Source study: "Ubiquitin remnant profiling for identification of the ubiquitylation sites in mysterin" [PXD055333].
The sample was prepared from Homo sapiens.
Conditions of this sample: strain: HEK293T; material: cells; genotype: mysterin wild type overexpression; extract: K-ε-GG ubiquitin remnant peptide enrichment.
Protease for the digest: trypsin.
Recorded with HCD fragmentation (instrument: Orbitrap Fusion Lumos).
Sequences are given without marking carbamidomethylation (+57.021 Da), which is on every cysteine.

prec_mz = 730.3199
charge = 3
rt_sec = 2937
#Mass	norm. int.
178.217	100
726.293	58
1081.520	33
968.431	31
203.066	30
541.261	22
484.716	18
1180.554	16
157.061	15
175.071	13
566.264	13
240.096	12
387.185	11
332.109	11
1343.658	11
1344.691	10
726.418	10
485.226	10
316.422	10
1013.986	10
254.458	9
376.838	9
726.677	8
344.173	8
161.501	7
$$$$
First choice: SDEEEQQYVIK[+114.0429]CGTCTK, probability 0.90
Mass error: -1.5 ppm; Bond coverage: 7 of 16; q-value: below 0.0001; Observed mass: 2187.938 Da; Order not shown by the fragments: S1-D2, E4-Q7, Y8-V9, G13-K17
Ions assigned:
- a2, 175.071
- b2, 203.066
- b3, 332.109
- y7++, 484.716
- y8++, 541.261
- y5, 566.264
- y6, 726.293
- y7, 968.431
- y8, 1081.520
- y10, 1343.658